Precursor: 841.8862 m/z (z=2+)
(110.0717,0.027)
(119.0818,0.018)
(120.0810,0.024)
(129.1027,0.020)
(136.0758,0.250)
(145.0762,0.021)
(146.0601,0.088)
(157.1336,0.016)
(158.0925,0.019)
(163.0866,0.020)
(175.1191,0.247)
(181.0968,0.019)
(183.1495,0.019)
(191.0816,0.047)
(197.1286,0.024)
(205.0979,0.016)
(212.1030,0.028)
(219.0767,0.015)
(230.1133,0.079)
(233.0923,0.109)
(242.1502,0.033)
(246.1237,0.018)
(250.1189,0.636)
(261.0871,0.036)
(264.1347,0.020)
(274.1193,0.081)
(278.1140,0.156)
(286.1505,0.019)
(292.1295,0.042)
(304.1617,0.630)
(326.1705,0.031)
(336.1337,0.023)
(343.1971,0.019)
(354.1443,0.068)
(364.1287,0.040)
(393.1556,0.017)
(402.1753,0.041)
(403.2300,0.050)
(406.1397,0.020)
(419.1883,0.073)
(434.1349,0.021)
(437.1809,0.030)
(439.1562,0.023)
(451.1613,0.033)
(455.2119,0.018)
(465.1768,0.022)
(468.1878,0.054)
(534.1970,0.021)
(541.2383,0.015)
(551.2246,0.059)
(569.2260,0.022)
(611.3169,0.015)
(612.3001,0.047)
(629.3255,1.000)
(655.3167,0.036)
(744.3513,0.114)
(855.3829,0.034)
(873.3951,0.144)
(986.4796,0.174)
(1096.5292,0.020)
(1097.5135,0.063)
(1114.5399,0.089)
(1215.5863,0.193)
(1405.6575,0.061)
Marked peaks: 175.1191 [y1 +R], 304.1617 [y2 +E], 419.1883 [y3 +D], 629.3255 [y5 +PL], 744.3513 [y6 +D], 873.3951 [y7 +E], 986.4796 [y8 +L], 1114.5399 [y9 +Q], 1215.5863 [y10 +T], 1405.6575 [y11 +W[Trp->Kynurenin]], 278.1140 [b2 +NY], 468.1878 [b3 +W[Trp->Kynurenin]], 158.0925 [y1-NH3], 286.1505 [y2-H2O], 611.3169 [y5-H2O], 612.3001 [y5-NH3], 855.3829 [y7-H2O], 1096.5292 [y9-H2O], 1097.5135 [y9-NH3], 261.0871 [b2-NH3], 451.1613 [b3-NH3], 551.2246 [b4-H2O], 250.1189 [a2], 212.1030 [int. TQ-H2O], 230.1133 [int. TQ], 242.1502 [int. QL], 264.1347 [int. W[Trp->Kynurenin]T-CO], 274.1193 [int. W[Trp->Kynurenin]T-H2O], 292.1295 [int. W[Trp->Kynurenin]T], 326.1705 [int. DPL], 343.1971 [int. TQL], 354.1443 [int. YW[Trp->Kynurenin]], 455.2119 [int. LEDP], 136.0758 [imm Y]
Sequence: NYW[Trp->Kynurenin]TQLEDPLDER [0.90]
Mods: oxidation to kynurenine on W3; Monoisotopic mass: 1681.7584 Da; Cleavages seen: 10 of 12; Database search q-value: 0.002; Species: Spodoptera frugiperda

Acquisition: Species listed for the study: Spodoptera frugiperda and Trichoplusia ni. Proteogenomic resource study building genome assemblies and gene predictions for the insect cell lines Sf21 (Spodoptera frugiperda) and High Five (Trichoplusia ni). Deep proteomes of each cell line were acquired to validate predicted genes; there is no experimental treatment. The sample: strain: Sf21; material: cells; extract: tryptic peptides, high pH reversed-phase prefractionated; method: MaxQuant Andromeda peak list, HCD FTMS. Enzyme used for proteolysis: trypsin. Processing: isotope clusters collapsed and converted to charge 1; other peaks left as measured.